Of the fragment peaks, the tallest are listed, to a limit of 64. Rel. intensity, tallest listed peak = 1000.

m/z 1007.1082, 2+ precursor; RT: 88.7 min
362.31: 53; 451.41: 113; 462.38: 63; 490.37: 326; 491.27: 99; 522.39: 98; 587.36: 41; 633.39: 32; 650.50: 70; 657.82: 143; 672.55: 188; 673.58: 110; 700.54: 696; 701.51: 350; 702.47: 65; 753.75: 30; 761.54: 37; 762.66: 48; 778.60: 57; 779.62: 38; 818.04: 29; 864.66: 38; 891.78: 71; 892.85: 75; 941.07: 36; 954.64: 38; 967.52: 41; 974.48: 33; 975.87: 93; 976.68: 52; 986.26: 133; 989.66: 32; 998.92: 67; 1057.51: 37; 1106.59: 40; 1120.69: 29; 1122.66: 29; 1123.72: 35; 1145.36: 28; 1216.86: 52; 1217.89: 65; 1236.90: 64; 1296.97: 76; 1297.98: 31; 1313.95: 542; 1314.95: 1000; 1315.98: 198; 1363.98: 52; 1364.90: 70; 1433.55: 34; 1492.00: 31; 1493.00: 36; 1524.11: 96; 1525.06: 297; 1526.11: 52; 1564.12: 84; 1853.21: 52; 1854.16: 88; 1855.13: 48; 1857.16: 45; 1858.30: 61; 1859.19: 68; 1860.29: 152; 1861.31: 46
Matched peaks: 451.41: y1, 522.39: y2, 650.50: y3, 778.60: y4, 891.78: y5, 1216.86: y8, 1313.95: y9, 657.82: y9^2, 1524.11: y11, 762.66: y11^2, 362.31: b1, 490.37: b2, 587.36: b3, 700.54: b4, 1122.66: b8, 1363.98: b10, 1492.00: b11, 633.39: y3-NH3, 761.54: y4-NH3, 1217.89: b9-H2O, 462.38: a2, 672.55: a4, 491.27: b2 13C, 701.51: b4 13C, 1493.00: b11 13C
Putative peptide: [TMTpro]-GQPLPPDLLQQAK[TMTpro]
Assignment confidence: 0.99
Mods: a TMTpro tag on the N-terminus and a TMTpro tag on K13
Elemental formula: C79[13C]14H155N19[15N]4O25
Mass error: +5.1 ppm
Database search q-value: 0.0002
From protein: Multifunctional protein CAD (CAD, P27708)
Protein positions: 855-867
Species: Homo sapiens

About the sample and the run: The specimen is from Homo sapiens. Sample conditions: strain: Ramos; material: cells. Proteins were proteolysed with trypsin. Fragmentation = CID. MS2 resolution: low (0.5 m/z tolerance).